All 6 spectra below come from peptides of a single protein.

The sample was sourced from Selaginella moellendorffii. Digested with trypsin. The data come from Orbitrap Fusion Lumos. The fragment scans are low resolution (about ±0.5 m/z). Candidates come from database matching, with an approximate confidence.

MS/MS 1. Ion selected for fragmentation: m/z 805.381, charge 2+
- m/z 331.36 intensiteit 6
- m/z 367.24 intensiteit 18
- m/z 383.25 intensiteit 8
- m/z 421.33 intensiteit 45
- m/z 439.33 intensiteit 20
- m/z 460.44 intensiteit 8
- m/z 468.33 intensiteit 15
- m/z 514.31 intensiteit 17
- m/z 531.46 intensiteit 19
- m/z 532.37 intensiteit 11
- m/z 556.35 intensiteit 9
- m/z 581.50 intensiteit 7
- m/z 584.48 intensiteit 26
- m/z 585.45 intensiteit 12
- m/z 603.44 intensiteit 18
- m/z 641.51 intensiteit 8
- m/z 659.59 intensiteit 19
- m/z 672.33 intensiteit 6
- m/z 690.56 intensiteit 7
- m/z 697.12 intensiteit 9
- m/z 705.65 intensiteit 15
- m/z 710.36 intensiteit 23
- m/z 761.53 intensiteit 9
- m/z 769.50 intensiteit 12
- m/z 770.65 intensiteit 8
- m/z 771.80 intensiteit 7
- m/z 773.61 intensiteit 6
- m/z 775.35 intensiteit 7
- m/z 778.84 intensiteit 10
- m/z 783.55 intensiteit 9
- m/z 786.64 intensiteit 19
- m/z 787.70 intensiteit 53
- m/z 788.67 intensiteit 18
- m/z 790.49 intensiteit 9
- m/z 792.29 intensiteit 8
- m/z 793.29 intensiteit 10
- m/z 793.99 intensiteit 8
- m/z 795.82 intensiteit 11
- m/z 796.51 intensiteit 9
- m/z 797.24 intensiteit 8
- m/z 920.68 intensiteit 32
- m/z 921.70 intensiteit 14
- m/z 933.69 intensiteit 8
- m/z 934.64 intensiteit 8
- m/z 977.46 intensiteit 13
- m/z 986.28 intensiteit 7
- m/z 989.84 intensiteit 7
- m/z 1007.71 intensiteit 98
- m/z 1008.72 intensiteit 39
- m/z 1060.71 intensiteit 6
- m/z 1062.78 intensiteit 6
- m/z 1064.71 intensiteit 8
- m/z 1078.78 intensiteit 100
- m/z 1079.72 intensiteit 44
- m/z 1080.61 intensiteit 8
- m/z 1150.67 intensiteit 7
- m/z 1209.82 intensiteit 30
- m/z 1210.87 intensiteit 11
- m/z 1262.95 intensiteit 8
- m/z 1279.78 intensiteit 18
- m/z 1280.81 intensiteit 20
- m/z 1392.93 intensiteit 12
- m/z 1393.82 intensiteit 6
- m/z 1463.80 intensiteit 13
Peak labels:
y3 +LAK	331.36
y4 +E	460.44
y5 +A	531.46
y6 +Q	659.59
y8 +NF	920.68
y9 +S	1007.71
y10 +A	1078.78
y11 +M	1209.82
y12 +A	1280.81
y13++ +E	705.65
b5	532.37
b6 +A	603.44
b7 +S	690.56
b11	1150.67
b12 +E	1279.78
b14 +LA	1463.80
y6-H2O	641.51
y10-H2O	1060.71
b4-H2O	383.25
b5-H2O	514.31
b7-H2O	672.33
b13 or y13-NH3	1392.93
prec-H2O++	796.51
y8 M+1	921.70
y9 M+1	1008.72
y11 M+1	1210.87
Assignment: EAEAMASNFQAELAK - 0.99

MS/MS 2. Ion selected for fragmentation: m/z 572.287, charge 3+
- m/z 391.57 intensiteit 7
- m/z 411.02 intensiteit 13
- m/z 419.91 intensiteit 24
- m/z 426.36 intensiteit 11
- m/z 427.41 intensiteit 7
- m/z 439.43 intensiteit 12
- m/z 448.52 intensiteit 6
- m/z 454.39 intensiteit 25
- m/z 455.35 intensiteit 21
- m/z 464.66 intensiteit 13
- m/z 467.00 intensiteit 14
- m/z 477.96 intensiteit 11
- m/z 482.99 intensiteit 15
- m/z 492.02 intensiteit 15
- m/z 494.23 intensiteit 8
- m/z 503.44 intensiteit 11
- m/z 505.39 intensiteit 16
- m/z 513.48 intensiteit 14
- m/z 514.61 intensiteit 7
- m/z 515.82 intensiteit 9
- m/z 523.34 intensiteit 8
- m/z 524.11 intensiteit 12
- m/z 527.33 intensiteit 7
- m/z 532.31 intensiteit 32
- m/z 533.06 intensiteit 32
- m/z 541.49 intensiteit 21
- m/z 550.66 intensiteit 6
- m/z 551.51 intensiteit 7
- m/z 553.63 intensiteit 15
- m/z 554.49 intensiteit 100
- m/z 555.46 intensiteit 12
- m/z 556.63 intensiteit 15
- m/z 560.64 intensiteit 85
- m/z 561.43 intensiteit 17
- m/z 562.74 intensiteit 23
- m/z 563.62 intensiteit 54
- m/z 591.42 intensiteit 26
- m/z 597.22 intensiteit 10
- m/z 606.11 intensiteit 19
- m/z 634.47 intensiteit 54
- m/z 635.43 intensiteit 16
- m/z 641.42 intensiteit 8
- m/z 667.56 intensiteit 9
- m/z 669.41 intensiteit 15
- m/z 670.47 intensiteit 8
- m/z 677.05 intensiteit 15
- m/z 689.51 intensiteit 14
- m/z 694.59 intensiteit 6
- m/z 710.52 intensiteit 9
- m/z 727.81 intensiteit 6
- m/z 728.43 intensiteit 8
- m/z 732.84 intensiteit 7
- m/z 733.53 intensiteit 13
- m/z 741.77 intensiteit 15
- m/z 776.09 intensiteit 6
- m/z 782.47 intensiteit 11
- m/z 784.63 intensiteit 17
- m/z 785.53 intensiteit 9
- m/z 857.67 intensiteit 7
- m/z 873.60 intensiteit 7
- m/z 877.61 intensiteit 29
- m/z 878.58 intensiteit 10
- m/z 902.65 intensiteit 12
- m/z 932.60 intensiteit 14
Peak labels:
y5	505.39
y6 +E	634.47
y7 +V	733.53
y8++ +S	411.02
y9 +G	877.61
y10++ +Q	503.44
y14++	728.43
b6	710.52
b7++ +Q	419.91
b8++ +G	448.52
b9++ +S	492.02
b10++ +V	541.49
b11++ +E	606.11
b12++ +A	641.42
b13++ +A	677.05
b14++ +E	741.77
b10-H2O++	532.31
b15-H2O++	776.09
y9++ or b8-H2O++	439.43
y6 M+1	635.43
y9 M+1	878.58
Assignment: QMHVTLQGSVEAAESK - 0.99

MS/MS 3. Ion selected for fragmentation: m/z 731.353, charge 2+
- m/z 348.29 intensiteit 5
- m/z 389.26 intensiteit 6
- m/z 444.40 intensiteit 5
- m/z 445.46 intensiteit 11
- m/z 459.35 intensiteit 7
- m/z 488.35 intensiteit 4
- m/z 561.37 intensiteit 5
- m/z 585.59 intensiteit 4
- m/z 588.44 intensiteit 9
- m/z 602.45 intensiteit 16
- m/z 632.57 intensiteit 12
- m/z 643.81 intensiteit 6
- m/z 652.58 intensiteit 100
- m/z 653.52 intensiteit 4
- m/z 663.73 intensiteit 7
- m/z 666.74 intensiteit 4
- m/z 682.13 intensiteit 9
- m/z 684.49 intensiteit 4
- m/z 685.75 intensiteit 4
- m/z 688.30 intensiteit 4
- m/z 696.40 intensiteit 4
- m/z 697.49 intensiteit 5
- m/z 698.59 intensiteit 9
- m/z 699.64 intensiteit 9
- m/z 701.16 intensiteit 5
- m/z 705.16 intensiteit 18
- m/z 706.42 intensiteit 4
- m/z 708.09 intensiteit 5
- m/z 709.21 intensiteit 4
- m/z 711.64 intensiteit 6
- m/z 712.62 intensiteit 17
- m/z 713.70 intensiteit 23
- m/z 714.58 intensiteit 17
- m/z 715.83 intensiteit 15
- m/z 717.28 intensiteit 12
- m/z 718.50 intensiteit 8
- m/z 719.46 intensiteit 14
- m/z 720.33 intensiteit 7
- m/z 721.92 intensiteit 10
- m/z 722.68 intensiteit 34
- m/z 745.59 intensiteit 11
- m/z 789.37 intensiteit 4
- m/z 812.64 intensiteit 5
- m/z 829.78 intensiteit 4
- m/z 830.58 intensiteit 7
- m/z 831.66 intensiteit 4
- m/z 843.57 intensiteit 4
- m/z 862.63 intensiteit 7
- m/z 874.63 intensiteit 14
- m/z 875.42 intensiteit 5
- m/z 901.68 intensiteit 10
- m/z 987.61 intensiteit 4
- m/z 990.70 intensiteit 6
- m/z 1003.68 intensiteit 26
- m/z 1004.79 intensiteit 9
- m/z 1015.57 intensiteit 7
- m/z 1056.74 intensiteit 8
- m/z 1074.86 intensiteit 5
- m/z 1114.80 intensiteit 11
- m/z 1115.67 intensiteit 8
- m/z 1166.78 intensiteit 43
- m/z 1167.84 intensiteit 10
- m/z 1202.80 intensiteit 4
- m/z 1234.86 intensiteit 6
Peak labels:
y3 +SNK	348.29
y5 +NV	561.37
y6 +A	632.57
y7 +L	745.59
y8 +E	874.63
y9 +E	1003.68
y10 +Y	1166.78
y11++ +H	652.58
b4	459.35
b5 +E	588.44
b7 +EL	830.58
b8 +A	901.68
b9 +N	1015.57
b10 +V	1114.80
b7-H2O	812.64
a9	987.61
prec-H2O++	722.68
b7 M+1	831.66
y9 M+1	1004.79
b10 M+1	1115.67
y10 M+1	1167.84
Assignment: SAHYEELANVSNK - 0.99

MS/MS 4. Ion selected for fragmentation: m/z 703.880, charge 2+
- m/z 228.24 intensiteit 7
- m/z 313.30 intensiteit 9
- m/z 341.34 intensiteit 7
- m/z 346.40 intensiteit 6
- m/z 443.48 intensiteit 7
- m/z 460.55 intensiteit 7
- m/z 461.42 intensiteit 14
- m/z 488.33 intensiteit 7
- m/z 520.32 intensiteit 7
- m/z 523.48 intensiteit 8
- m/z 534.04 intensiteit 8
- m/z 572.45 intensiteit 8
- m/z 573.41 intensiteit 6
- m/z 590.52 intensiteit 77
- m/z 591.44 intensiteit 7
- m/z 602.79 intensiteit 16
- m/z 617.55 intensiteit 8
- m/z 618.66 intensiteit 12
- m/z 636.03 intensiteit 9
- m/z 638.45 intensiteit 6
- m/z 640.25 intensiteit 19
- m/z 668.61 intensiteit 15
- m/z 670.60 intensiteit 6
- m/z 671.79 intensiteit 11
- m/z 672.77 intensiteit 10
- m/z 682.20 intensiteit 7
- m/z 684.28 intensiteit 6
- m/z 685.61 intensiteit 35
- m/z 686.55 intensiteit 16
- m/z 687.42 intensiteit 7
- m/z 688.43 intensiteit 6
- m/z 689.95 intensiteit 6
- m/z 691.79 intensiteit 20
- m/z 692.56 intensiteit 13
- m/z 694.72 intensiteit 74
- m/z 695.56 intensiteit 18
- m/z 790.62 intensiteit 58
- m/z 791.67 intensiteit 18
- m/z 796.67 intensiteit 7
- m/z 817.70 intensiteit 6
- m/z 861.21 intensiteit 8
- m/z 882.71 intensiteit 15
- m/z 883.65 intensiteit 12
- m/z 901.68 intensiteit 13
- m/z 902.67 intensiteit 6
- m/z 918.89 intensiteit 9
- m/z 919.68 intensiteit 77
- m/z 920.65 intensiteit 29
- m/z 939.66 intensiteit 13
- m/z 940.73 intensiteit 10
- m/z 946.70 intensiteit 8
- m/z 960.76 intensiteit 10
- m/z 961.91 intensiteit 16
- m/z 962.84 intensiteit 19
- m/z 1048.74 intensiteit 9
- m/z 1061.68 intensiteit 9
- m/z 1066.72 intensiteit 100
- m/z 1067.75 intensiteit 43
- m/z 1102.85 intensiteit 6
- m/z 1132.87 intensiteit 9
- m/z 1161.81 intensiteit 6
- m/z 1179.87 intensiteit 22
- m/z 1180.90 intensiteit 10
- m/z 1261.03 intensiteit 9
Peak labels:
y3 +AKK	346.40
y4 +D	461.42
y5 +E	590.52
y7 +SL	790.62
y8 +E	919.68
y9 +F	1066.72
y9++	534.04
y10 +L	1179.87
y11++ +V	640.25
y12++ +G	668.61
b3 +AGV	228.24
b4 +L	341.34
b5 +F	488.33
b6 +E	617.55
b8 +SL	817.70
b9 +E	946.70
b10 +D	1061.68
b11 +A	1132.87
y4-H2O	443.48
y5-H2O	572.45
y6-H2O	685.61
y8-H2O	901.68
y9-H2O	1048.74
y10-H2O	1161.81
a4	313.30
prec-H2O++	694.72
y5 M+1	591.44
y7 M+1	791.67
y8 M+1	920.65
y9 M+1	1067.75
y10 M+1	1180.90
Assignment: AGVLFESLEDAKK - 0.99

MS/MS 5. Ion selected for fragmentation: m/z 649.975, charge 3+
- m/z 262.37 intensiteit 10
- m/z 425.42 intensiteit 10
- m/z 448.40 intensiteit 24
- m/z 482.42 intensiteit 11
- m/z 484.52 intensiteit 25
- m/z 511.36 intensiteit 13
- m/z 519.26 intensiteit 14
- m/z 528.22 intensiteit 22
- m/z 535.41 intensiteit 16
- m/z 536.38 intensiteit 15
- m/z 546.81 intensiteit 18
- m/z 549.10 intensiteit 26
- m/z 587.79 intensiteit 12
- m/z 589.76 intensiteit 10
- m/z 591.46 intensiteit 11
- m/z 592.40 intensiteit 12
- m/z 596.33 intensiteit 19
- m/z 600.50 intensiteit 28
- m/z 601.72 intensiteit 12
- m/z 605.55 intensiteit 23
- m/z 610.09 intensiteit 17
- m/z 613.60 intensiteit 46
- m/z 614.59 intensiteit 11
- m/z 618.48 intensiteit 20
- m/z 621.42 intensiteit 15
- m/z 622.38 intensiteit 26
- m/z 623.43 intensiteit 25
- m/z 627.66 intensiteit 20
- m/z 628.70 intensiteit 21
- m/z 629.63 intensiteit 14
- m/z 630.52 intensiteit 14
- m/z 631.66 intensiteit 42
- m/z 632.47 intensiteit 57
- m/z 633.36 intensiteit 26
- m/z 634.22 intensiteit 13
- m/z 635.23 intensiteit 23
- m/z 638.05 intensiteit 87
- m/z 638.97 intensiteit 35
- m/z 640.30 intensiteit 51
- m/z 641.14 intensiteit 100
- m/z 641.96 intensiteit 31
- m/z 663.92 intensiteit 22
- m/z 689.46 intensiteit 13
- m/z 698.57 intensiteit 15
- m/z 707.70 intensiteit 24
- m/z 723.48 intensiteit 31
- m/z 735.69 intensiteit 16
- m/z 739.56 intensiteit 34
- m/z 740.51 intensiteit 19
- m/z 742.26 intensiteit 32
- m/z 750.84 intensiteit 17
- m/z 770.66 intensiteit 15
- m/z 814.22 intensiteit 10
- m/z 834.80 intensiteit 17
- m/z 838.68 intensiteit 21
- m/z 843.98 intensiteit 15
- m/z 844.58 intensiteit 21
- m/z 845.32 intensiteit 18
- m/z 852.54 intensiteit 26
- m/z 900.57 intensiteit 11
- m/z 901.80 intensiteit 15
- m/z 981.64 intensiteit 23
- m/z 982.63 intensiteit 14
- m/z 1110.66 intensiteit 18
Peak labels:
y2 +DK	262.37
y4 +GE	448.40
y5 +S	535.41
y6 +S	622.38
y7 +T	723.48
y8 +E	852.54
y9 +E	981.64
y10 +E	1110.66
y11++ +V	605.55
b5	425.42
b9	739.56
b10 +V	838.68
b11++ +E	484.52
b12++ +E	549.10
b13++ +E	613.60
b14++ +T	663.92
b15++ +S	707.70
b18++ +SGE	843.98
b17-H2O++	770.66
b19++ or y19-H2O++	901.80
b9 M+1	740.51
y9 M+1	982.63
Assignment: KGAAPSAGVVEEETSSGEDK - 0.99

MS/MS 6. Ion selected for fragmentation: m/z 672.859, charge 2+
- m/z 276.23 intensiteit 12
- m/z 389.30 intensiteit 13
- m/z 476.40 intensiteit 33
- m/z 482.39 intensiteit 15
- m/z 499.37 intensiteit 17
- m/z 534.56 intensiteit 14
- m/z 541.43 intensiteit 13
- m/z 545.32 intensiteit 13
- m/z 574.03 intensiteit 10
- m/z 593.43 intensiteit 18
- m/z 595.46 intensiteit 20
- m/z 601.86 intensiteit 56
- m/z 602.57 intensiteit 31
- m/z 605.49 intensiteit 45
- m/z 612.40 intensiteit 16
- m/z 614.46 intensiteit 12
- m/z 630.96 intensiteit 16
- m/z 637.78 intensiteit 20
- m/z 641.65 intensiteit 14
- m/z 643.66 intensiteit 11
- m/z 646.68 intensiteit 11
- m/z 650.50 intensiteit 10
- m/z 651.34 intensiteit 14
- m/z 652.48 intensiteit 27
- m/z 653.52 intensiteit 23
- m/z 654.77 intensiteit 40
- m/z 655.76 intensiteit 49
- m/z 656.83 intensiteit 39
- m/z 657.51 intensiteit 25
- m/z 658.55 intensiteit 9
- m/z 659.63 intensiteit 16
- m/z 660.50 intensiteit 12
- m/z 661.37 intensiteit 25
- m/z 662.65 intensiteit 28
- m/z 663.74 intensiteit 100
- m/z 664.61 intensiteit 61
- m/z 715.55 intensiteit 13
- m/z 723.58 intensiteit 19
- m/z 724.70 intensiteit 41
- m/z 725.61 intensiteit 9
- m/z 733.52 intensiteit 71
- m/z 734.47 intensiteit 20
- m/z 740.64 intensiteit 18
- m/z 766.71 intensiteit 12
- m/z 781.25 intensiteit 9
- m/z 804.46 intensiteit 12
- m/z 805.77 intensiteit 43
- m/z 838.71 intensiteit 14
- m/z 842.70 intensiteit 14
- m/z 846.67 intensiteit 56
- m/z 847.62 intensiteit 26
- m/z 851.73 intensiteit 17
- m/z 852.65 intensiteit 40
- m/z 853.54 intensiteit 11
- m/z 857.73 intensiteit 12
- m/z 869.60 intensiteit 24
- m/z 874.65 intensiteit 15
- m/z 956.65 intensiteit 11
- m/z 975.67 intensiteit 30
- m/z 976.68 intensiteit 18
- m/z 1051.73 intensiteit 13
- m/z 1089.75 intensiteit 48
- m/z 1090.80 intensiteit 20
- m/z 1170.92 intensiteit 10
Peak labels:
y2 +TR	276.23
y3 +L	389.30
y4 +S	476.40
y5 +E	605.49
y6 +Q	733.52
y7 +L	846.67
y8 +E	975.67
y9 +N	1089.75
y10++ +L	601.86
b5	499.37
b6 +L	612.40
b7 +Q	740.64
b8 +E	869.60
b9 +S	956.65
y6-H2O	715.55
b5-NH3	482.39
b6-NH3	595.46
b7-NH3	723.58
b10-H2O	1051.73
prec-H2O++	663.74
y6 M+1	734.47
y7 M+1	847.62
y8 M+1	976.68
y9 M+1	1090.80
Assignment: AALNELQESLTR - 0.99

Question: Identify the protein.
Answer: Uncharacterized protein (SELMODRAFT_425597, D8STM0).

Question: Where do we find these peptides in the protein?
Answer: AGVLFESLEDAKK (53-65), AALNELQESLTR (571-582), QMHVTLQGSVEAAESK (666-681), SAHYEELANVSNK (682-694), EAEAMASNFQAELAK (871-885), KGAAPSAGVVEEETSSGEDK (1015-1034).

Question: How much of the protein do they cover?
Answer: Coverage 8% (89/1070 residues).